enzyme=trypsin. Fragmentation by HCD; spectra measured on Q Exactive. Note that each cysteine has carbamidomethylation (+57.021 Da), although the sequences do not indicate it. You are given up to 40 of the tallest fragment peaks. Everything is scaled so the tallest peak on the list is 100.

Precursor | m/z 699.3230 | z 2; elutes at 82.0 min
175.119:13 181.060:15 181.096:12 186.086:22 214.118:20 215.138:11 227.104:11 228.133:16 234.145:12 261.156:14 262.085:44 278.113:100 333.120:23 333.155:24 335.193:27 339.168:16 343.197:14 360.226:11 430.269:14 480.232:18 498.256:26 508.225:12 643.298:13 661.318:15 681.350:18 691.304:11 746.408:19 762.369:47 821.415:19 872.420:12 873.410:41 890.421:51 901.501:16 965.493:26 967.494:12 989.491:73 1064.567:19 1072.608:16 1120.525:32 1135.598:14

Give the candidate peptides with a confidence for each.
1. GGYMVQTYYTSK: 99%

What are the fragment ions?
278.113 [b3], 989.491 [y8], 890.421 [y7], 762.369 [y6], 873.410 [y7-NH3], 1120.525 [y9], 335.193 [y3], 498.256 [y4], 228.133 [int. VQ], 661.318 [y5], 508.225 [b5], 234.145 [y2], 872.420 [y7-H2O]

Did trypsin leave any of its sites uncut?
None present.

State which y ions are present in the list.
y2, y3, y4, y5, y6, y7, y8 and y9.

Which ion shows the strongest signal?
Ion b3 is the peak at m/z 278.113: the first 3 residues (GGY), charge 1+.

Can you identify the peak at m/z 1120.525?
m/z 1120.525 is assigned as y9, that is, the last 9 residues (MVQTYYTSK), charge 1+.